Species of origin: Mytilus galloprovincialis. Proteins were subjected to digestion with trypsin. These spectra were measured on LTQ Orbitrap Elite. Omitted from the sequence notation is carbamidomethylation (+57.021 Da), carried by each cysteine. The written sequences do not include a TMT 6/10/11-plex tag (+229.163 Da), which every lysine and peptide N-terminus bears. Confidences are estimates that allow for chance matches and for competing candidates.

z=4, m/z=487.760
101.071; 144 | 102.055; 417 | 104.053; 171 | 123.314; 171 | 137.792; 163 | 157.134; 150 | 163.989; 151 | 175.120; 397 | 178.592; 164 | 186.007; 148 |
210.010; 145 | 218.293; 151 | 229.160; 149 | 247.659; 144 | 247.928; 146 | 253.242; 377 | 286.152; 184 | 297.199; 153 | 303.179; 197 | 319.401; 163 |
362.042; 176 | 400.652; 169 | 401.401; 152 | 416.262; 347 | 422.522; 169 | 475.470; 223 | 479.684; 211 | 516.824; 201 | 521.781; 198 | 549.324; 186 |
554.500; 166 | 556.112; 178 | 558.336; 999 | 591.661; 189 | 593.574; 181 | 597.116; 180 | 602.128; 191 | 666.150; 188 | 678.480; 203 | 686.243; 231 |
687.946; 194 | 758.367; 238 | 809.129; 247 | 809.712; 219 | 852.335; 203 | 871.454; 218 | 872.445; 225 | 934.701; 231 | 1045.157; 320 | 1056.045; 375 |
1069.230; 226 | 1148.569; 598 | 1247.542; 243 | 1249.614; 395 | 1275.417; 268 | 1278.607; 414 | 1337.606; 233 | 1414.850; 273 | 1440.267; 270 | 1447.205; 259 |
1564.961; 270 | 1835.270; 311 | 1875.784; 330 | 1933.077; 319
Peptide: MREELMEELAALQR
Match confidence: fairly confident, 90%
Modified residues: only the fixed ones | Chemical formula: C79[13C]4H143N22[15N]O26S2 | Calculated monoisotopic mass: 1947.0121 Da | Share of listed intensity explained: 25% | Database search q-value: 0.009 | Protein: Rootletin (MGAL_10B030738, A0A8B6DTX0) | Protein's organism: Mytilus galloprovincialis | Observed mass: 1947.011 Da
Assigned peaks: 101.071 [imm. Q], 102.055 [imm. E], 104.053 [imm. M], 175.120 [y1], 286.152 [y2-NH3], 303.179 [y2], 416.262 [y3], 558.336 [y5], 758.367 [b4-NH3], 871.454 [b5-NH3], 1148.569 [b7]